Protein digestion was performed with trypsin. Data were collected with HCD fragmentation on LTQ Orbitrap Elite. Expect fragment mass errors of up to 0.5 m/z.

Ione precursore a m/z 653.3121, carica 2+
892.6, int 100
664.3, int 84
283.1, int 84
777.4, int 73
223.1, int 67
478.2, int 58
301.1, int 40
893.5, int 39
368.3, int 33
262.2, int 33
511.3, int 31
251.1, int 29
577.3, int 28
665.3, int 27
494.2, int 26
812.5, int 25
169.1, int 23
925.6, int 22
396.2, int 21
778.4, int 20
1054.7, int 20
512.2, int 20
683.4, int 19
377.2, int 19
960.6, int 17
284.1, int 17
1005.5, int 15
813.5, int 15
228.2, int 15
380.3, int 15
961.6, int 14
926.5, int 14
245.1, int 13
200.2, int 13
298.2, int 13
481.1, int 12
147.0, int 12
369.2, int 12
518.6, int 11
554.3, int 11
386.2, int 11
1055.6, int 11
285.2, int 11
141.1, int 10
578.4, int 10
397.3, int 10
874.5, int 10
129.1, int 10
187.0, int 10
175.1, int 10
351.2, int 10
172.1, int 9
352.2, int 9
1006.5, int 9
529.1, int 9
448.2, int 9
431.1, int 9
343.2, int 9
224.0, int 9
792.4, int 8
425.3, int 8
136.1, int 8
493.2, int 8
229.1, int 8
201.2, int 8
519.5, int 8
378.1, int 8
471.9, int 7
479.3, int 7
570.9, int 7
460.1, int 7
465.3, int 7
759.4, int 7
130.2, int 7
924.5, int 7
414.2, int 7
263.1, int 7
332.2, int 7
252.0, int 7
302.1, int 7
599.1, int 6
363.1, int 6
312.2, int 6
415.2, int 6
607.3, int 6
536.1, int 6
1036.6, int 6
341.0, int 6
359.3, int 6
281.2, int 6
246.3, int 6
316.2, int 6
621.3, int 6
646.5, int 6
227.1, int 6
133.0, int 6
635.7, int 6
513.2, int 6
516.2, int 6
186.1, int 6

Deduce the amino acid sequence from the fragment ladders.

The precursor's neutral mass is 1304.610 Da, given m/z 653.3121 and charge 2+.

Here is the y series, read from the C-terminus and starting from water plus a proton (19.018):
y2 262.2: +243.2 = a gap (could be D + K/Q, or E + N, or G + W, or R + S, in either order)
y3 377.2: +115.0 = D
y4 478.2: +101.0 = T
y5 577.3: +99.1 = V
y6 664.3: +87.0 = S
y7 777.4: +113.1 = L/I
y8 892.6: +115.2 = D
y9 1005.5: +112.9 = L/I
How far from the last y ion to MH+? 300.1 = a gap (could be H + Y, or N + W, in either order)

Take a proton (1.007) as the start and read the b series from the N-terminus:
b 187.0: +186.0 = a gap (could be W, or A + D, or E + G, or S + V, in either order)
b 301.1: +114.1 = N
b 414.2: +113.1 = L/I
b 529.1: +114.9 = D

So far the sequence reads [gap 186.0]NLDLSVTD[gap 243.2], with masses in place of the unread parts. L is written for L/I.

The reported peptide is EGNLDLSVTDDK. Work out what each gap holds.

- EG: calculated 186.064, observed 186.0
- DK: calculated 243.122, observed 243.2
The peptide's calculated mass is 1304.610 Da.

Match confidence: 99%
Peak labels: 129.1 is y1-H2O | 169.1 is b2-H2O | 187.0 is b2 | 262.2 is y2 | 283.1 is b3-H2O | 301.1 is b3 | 377.2 is y3 | 386.2 is a4 | 396.2 is b4-H2O | 414.2 is b4 | 478.2 is y4 | 479.3 is y4 isotope | 511.3 is b5-H2O | 529.1 is b5 | 577.3 is y5 | 578.4 is y5 isotope | 664.3 is y6 | 665.3 is y6 isotope | 759.4 is y7-H2O | 777.4 is y7 | 778.4 is y7 isotope | 874.5 is y8-H2O | 892.6 is y8 | 893.5 is y8 isotope | 1005.5 is y9 | 1006.5 is y9 isotope